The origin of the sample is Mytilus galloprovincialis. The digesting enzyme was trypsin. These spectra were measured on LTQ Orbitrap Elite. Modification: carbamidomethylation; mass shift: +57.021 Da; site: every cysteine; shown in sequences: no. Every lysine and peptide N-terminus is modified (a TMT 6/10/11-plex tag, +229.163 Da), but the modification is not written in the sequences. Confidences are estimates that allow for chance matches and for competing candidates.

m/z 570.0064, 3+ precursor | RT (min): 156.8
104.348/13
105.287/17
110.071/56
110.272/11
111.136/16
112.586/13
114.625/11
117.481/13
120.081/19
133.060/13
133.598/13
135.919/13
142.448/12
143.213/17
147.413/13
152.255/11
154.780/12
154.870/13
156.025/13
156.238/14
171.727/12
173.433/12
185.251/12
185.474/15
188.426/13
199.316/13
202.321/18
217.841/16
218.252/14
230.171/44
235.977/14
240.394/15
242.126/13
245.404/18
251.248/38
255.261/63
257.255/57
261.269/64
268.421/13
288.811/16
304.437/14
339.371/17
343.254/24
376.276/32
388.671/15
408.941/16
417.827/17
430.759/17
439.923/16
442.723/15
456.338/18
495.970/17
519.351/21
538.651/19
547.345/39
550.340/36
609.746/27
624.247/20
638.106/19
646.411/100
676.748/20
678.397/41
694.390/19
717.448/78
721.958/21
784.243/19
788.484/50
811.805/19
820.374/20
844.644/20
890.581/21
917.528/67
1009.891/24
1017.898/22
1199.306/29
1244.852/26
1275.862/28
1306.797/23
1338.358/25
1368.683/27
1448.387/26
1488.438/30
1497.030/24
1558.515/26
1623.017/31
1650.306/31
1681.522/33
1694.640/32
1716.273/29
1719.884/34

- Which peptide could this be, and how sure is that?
  LGFVAAEIQSSK (confidence 0.99)

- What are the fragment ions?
  120.081: immonium F; 230.171: whole tag; 343.254: b1; 376.276: y1; 519.351: a3; 547.345: b3; 550.340: y3; 646.411: b4; 678.397: y4; 717.448: b5; 788.484: b6; 917.528: b7